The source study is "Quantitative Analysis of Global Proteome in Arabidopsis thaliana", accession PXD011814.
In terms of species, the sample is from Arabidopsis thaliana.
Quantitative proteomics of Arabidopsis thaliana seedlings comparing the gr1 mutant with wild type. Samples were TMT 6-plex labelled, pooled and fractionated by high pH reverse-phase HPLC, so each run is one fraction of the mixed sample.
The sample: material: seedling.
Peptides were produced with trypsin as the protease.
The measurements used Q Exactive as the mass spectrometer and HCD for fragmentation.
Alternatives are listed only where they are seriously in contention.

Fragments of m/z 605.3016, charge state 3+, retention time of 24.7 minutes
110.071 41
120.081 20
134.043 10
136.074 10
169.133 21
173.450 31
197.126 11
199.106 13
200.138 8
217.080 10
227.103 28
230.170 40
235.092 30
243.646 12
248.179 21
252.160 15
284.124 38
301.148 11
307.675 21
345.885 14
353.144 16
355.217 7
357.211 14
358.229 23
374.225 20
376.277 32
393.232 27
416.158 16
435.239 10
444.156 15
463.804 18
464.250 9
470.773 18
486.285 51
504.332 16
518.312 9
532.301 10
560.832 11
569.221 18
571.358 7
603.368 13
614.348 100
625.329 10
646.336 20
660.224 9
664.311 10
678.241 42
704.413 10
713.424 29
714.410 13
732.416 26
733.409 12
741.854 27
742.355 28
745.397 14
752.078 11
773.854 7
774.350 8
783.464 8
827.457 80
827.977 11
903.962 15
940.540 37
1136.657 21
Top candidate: (tmt)-GAQQVNLPVPEGC(cam)TD
Confidence in the match: 99%
Next best: none found
Mods: a TMT 6/10/11-plex tag on the N-terminus and carbamidomethylation on C13
Theoretical neutral mass: 1812.8879 Da
Precursor mass error: -2.7 ppm
Backbone bonds with an ion: 9 of 14
Taxon: Arabidopsis thaliana
Neutral mass: 1812.883 Da
Order not shown by the fragments: G1-A2, P8-V9, P10-C13
Fragment matches:
614.348	b4
827.457	b6
486.285	b3
678.241	y6
230.170	tag ion
284.124	internal-PEG
940.540	b7
235.092	y2
713.424	b5
358.229	b2
1136.657	b9
444.156	internal-PEGC(cam)
217.080	y2-H2O
134.043	y1
660.224	y6-H2O